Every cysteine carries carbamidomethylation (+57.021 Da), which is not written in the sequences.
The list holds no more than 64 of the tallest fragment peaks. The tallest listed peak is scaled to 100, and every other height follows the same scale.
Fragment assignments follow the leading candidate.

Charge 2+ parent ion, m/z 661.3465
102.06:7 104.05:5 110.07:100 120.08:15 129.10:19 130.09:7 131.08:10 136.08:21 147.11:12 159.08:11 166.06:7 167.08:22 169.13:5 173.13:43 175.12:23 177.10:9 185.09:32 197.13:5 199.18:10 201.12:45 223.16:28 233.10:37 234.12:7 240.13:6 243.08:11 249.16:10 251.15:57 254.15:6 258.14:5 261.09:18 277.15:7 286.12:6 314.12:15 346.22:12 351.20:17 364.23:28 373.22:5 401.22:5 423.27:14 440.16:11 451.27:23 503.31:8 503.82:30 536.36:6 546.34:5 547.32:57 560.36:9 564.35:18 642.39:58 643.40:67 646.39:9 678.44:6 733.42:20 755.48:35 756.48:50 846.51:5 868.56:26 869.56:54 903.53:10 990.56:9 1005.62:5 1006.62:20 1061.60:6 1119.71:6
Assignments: 147.11 y1 +K, 351.20 y3 +GF, 547.32 y5 +PV, 646.39 y6 +V, 733.42 y7 +S, 846.51 y8 +L, 903.53 y9 +G, 990.56 y10 +S, 1061.60 y11 +A, 261.09 b2 +EM, 129.10 y1-H2O, 130.09 y1-NH3, 277.15 y2-NH3, 243.08 b2-H2O, 314.12 b3-H2O, 102.06 a1, 233.10 a2, 240.13 internal-SGL-H2O, 254.15 internal-PVG, 258.14 internal-SGL, 401.22 internal-PVGF, 104.05 imm M, 120.08 imm F
Peptide: EMASGLSVPVGFK (almost certain, 99%)
Matched intensity: 24% | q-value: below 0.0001 | Protein match: Phospho-2-dehydro-3-deoxyheptonate aldolase (aroF, B6EGC3) | Species: Aliivibrio salmonicida | Measured neutral mass: 1320.678 Da
Probable second peptide in the scan: TVLHLIPSGILR (2+, m/z 659.91): 175.12 y1, 201.12 b2, 451.27 b4, 564.35 b5, 642.39 y6, 755.48 y7, 868.56 y8, 1005.62 y9

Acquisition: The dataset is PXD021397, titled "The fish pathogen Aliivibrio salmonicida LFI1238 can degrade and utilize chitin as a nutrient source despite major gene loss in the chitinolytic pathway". Taxonomy: Aliivibrio salmonicida LFI1238. The sample: strain: LFI1238; medium: minimal medium with 1% beta-chitin as sole carbon source; time: mid-exponential phase. Peptides were generated by digestion with trypsin. Run on Q Exactive, fragmented with HCD.